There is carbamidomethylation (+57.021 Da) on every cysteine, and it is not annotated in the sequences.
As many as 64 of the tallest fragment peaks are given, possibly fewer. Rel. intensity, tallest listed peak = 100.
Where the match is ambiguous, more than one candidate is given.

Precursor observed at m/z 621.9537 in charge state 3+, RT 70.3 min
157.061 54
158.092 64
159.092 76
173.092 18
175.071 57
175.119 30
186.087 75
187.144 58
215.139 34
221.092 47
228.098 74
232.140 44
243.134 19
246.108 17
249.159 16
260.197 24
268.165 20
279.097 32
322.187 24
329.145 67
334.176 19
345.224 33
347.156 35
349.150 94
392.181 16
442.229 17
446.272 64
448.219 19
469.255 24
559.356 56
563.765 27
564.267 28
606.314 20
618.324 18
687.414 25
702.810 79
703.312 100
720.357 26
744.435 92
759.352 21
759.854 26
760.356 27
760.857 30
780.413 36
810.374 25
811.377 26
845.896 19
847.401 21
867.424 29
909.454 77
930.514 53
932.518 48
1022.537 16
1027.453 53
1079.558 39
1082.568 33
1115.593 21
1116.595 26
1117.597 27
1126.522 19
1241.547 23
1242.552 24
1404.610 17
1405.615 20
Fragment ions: 175.12 is y1 +R, 322.19 is y2 +F, 469.26 is y3 +F, 606.31 is y4 +H, 720.36 is y5 +N, 867.42 is y6 +F, 1027.45 is y7 +C, 1126.52 is y8 +V, 563.77 is y8^2, 1241.55 is y9 +D, 1404.61 is y10 +Y, 702.81 is y10^2, 759.35 is y11^2 +I, 175.07 is b2 +SS, 246.11 is b3 +A, 347.16 is b4 +T, 158.09 is y1-NH3, 157.06 is b2-H2O, 228.10 is b3-H2O, 329.15 is b4-H2O, 442.23 is b5-H2O, 392.18 is internal IYD, 564.27 is y8^2 13C, 703.31 is y10^2 13C, 759.85 is y11^2 13C, 760.36 is y11^2 13C2, 760.86 is y11^2 13C3, 1242.55 is y9 13C, 1405.62 is y10 13C
Proposed sequence: SSATIYDVCFNHFFR - near certain, 99%
Modifications: only the fixed ones
Explained intensity: 44%
Backbone bonds with an ion: 13 of 14
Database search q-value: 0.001
Protein's organism: Escherichia coli

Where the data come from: Taxon: Escherichia coli. The sample: material: cells; medium: M9 minimal medium with glucose; extract: TCA-acetone protein extract, FASP tryptic digest; treatment: 13C-glucose labelling; dose: 5% 13C atom abundance. The digestion used trypsin. For these measurements the instrument was Orbitrap Fusion and fragmentation was done by HCD.